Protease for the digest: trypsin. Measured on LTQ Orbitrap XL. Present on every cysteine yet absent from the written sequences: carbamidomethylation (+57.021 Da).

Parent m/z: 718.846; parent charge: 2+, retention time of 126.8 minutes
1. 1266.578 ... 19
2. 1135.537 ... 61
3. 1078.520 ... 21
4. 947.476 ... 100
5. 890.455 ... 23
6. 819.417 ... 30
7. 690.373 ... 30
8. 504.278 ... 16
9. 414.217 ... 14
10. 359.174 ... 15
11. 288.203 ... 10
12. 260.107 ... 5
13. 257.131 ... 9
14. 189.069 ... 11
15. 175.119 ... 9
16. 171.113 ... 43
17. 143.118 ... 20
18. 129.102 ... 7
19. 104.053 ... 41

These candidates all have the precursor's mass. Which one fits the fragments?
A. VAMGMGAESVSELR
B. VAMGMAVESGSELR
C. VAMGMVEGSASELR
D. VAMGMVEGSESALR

Choice A, VAMGMGAESVSELR. b and y ions with a match: 12 for A, 9 for B, 9 for C and 8 for D.

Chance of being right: 99%
Fragment matches: y9 = 947.476, y11 = 1135.537, b2 = 171.113, imm. M = 104.053, y7 = 819.417, y6 = 690.373, y8 = 890.455, y10 = 1078.520, a2 = 143.118, y12 = 1266.578, y4 = 504.278, b4 = 359.174, internal MG = 189.069, y2 = 288.203, y1 = 175.119, internal AMG = 260.107